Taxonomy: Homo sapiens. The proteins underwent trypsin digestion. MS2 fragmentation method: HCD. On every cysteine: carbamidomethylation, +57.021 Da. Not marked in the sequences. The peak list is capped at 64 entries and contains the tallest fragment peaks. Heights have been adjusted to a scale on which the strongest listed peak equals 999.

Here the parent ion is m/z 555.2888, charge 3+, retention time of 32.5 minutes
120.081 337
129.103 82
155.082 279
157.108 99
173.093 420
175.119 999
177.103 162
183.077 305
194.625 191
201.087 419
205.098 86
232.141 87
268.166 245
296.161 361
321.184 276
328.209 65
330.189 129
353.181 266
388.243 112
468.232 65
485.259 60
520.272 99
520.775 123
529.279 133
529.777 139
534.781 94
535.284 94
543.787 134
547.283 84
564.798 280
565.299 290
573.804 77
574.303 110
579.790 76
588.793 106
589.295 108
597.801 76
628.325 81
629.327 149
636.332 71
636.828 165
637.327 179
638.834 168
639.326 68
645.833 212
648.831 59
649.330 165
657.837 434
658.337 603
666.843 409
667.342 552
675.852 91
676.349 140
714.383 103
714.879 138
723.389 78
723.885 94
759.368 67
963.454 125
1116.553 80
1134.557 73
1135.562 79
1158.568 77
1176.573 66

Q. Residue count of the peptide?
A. The peptide is 15 residues long.

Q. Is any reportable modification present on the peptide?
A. No modification to report.

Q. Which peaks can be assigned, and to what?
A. 120.08 (imm(F)) | 157.11 (y1-H2O) | 173.09 (a2) | 175.12 (y1) | 177.10 (int GF-CO) | 183.08 (b2-H2O) | 194.63 (y3²⁺) | 201.09 (b2) | 205.10 (int GF) | 296.16 (b3-H2O) | 321.18 (y5-H2O²⁺) | 330.19 (y5²⁺) | 353.18 (b4-H2O) | 388.24 (y3) | 485.26 (y4-H2O) | 529.28 (y9-H2O²⁺) | 529.78 (y9-H2O²⁺+i) | 564.80 (y10-H2O²⁺) | 565.30 (y10-H2O²⁺+i) | 573.80 (y10²⁺) | 589.30 (b6) | 666.84 (y12-H2O²⁺) | 667.34 (y12-H2O²⁺+i) | 675.85 (y12²⁺) | 676.35 (y12²⁺+i) | 723.39 (y13-H2O²⁺) | 723.89 (y13-NH3²⁺)

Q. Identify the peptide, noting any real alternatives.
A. EAIGFATTVDRDGRR
Match confidence: near certain, 99%

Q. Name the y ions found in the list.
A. y1, y3, y5, y10 and y12.

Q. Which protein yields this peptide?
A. E3 ubiquitin-protein ligase UBR2 (UBR2, Q8IWV8), residues 256 to 270.

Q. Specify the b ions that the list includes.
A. b2 and b6.